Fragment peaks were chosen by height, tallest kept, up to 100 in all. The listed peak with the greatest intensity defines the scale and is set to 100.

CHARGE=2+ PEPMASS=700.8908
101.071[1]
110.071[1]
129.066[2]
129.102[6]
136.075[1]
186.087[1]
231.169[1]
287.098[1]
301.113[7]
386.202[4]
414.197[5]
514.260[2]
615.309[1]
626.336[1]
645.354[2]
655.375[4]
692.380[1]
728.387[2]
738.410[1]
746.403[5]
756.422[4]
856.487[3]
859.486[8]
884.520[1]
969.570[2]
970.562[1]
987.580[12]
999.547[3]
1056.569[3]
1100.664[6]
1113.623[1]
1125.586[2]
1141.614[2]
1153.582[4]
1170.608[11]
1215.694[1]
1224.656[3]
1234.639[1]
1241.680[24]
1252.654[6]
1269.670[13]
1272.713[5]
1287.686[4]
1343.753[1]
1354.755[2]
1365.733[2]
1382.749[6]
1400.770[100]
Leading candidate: GAGDIKLTKDGNVL (almost certain)
Molecular formula: C60H105N17O21; Monoisotopic mass: 1399.7671 Da; Mass error: -0.0 ppm; Cleavages seen: 13 of 13; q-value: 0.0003; Measured neutral mass: 1399.767 Da; Residues the ladder does not order: none
Labelled peaks:
101.071 a2
129.066 b2
186.087 b3
231.169 y2
287.098 internal-DGN
301.113 b4
386.202 a5
414.197 b5
626.336 b13-H2O++
645.354 y6
655.375 b7
692.380 precursor-NH3++
728.387 y7-H2O
738.410 b8-H2O
746.403 y7
756.422 b8
859.486 y8
884.520 b9
969.570 y9-H2O
970.562 y9-NH3
987.580 y9
999.547 b10
1056.569 b11
1100.664 y10
1153.582 b12-NH3
1170.608 b12
1215.694 y11
1241.680 a13
1252.654 b13-NH3
1269.670 b13
1272.713 y12
1343.753 y13
1400.770 precursor

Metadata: Sample origin: Bos taurus. Immunopeptidomics of Theileria parva-infected bovine lymphocyte cell lines with defined BoLA genotypes, to identify parasite peptides presented by BoLA-I and BoLA-DR as candidate T-cell antigens. These runs hold BoLA-DR (ILA-21) eluted peptides from individual cell lines, split into pooled odd and even HPLC fractions. Keep in mind that nobody digested this sample with a protease before measuring it.